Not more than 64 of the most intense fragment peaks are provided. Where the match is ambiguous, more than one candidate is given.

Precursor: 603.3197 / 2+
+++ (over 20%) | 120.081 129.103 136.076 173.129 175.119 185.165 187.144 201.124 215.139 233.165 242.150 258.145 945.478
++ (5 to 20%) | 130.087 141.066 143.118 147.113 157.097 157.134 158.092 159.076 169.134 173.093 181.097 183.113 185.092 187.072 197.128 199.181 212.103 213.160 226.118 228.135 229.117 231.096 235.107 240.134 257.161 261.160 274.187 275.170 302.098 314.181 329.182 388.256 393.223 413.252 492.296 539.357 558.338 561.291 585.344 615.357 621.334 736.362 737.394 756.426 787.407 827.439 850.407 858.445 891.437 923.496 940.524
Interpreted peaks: 175.119 y1 +R, 615.357 y5, 787.407 y7 +GD, 858.445 y8 +A, 945.478 y9 +S, 261.160 b2 +LF, 158.092 y1-17, 233.165 a2, 120.081 F immonium
Potential peptides: {"LFSAGDALQQR": "99%"}
Elemental formula: C52H84N16O17
Calculated monoisotopic mass: 1204.6200 Da
Mass error: +4.0 ppm
Explained intensity: 27%
Backbone bonds with an ion: 5 of 10
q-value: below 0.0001
Source protein: Mpv17-like protein (Mpv17l, Q99MS3)
Residues: 27-37
Specificity: one end was not made by the enzyme
Order taken from the database: L1-F2, G5-D6, A7-Q10

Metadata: This sample is of Mus musculus origin. Digest: trypsin. The instrument in this experiment was Q Exactive HF; ions were fragmented by HCD.